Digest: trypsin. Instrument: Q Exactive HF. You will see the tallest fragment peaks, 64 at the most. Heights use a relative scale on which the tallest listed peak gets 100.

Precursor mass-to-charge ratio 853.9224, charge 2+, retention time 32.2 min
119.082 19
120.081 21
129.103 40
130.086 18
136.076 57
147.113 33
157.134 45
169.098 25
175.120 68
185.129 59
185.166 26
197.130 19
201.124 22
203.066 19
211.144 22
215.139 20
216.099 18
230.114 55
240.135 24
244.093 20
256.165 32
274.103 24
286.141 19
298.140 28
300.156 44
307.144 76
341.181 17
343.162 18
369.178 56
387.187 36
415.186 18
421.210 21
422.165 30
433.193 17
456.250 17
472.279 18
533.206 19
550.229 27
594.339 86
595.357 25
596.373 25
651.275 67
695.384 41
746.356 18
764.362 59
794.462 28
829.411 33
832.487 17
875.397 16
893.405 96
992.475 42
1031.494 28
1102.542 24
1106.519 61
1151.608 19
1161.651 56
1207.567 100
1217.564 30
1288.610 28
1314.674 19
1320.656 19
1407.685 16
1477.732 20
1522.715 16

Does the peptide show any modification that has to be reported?
Yes - carbamidomethylation on C14.

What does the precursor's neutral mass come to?
The neutral mass is 1705.830 Da, from (m/z − 1.00728) × 2.

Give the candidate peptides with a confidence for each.
IADSLTNVELTQDC[+57.0215]K, probability 99%

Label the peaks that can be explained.
1207.567,y10+
893.405,y7+
307.144,y2+
651.275,y5+
1106.519,y9+
185.129,b2+
764.362,y6+
369.178,b4-H2O+
230.114,int. TQ
157.134,a2+
300.156,b3+
992.475,y8+
129.103,y1-H2O+
387.187,b4+
147.113,y1+
550.229,y4+
274.103,int. ADS
201.124,int. SL
244.093,int. QD
215.139,int. LT
197.130,int. LT-H2O
533.206,y4-NH3+
1320.656,y11+
203.066,int. DS
130.086,y1-NH3+
216.099,int. TN
343.162,int. NVE
746.356,y6-H2O+
456.250,int. NVEL
875.397,y7-H2O+
1522.715,y13+
1407.685,y12+